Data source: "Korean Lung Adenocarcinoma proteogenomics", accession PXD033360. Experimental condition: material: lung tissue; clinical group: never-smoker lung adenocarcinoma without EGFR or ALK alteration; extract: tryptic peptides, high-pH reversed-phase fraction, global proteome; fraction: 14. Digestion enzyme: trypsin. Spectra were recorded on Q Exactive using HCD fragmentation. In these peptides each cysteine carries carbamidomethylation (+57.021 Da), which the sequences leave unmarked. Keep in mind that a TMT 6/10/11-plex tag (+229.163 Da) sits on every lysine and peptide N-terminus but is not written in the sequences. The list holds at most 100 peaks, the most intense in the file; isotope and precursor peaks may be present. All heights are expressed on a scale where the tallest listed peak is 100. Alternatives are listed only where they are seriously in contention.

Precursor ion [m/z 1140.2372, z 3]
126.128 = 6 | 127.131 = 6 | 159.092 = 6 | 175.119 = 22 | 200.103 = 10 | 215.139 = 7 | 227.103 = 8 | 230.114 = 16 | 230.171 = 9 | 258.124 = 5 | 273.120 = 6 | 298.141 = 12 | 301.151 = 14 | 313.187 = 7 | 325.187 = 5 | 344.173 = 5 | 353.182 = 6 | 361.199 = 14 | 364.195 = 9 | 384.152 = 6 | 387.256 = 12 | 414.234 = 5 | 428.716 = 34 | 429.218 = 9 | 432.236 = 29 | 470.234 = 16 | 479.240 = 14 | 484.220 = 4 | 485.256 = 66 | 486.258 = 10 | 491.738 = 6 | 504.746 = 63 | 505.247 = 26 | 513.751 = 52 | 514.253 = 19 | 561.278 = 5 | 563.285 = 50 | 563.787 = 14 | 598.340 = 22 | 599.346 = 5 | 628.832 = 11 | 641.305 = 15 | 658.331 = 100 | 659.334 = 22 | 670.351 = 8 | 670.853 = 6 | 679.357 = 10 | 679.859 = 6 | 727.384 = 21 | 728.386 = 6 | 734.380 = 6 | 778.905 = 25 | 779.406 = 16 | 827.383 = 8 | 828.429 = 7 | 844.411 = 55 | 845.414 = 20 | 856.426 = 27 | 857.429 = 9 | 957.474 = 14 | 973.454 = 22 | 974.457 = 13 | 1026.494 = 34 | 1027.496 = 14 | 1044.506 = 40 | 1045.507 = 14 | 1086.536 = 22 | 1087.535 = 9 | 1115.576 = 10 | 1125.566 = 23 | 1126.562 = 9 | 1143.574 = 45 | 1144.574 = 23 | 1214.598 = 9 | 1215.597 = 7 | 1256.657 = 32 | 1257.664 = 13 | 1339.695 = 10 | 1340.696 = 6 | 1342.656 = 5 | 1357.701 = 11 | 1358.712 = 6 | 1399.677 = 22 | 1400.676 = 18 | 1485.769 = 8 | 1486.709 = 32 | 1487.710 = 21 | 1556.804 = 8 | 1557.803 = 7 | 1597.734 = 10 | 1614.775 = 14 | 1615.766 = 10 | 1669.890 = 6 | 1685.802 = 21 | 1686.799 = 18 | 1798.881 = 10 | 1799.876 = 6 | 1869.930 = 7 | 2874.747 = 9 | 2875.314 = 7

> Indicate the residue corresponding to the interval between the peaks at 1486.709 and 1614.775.
The interval measures 128.066 and matches glutamine (Q), residue mass 128.059.

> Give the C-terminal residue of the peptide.
Arginine, written R.

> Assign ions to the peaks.
175.119 y1 +R | 361.199 y2 +W | 432.236 y3 +A | 561.278 y4 +E | 658.331 y5 +P | 844.411 y6 +W | 973.454 y7 +E | 1086.536 y8 +L | 1214.598 y9 +Q | 1342.656 y10 +Q | 1399.677 y11 +G | 1486.709 y12 +S | 1614.775 y13 +Q | 1685.802 y14 +A | 1798.881 y15 +L | 1869.930 y16 +A | 344.173 y2-NH3 | 641.305 y5-NH3 | 827.383 y6-NH3 | 1597.734 y13-NH3 | 485.256 b3-CH4SO | 598.340 b4-CH4SO | 727.384 b5-CH4SO | 856.426 b6-CH4SO | 957.474 b7-CH4SO | 1044.506 b8-CH4SO | 1143.574 b9-CH4SO | 1256.657 b10-CH4SO | 1357.701 b11-CH4SO | 1485.769 b12-CH4SO | 1556.804 b13-CH4SO | 1669.890 b14-CH4SO | 273.120 internal QSG | 298.141 internal PEA | 301.151 internal TQA | 313.187 internal QAL | 414.234 internal LTQA | 484.220 internal WPEA | 159.092 immonium W | 230.171 whole tag | 126.128 reporter ion | 127.131 reporter ion | 486.258 b3-CH4SO iso1 | 599.346 b4-CH4SO iso1 | 659.334 y5 iso1 | 728.386 b5-CH4SO iso1 | 845.414 y6 iso1 | 857.429 b6-CH4SO iso1 | 974.457 y7 iso1 | 1045.507 b8-CH4SO iso1 | 1087.535 y8 iso1 | 1144.574 b9-CH4SO iso1 | 1215.597 y9 iso1 | 1257.664 b10-CH4SO iso1 | 1358.712 b11-CH4SO iso1 | 1400.676 y11 iso1 | 1487.710 y12 iso1 | 1557.803 b13-CH4SO iso1 | 1615.766 y13 iso1 | 1686.799 y14 iso1 | 1799.876 y15 iso1

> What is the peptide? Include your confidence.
{"GM[+15.9949]DLEETSVLTQALAQSGQQLEWPEAWR": "probable, 90%"}

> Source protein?
Thymidine phosphorylase (TYMP, P19971), residues 82 to 109.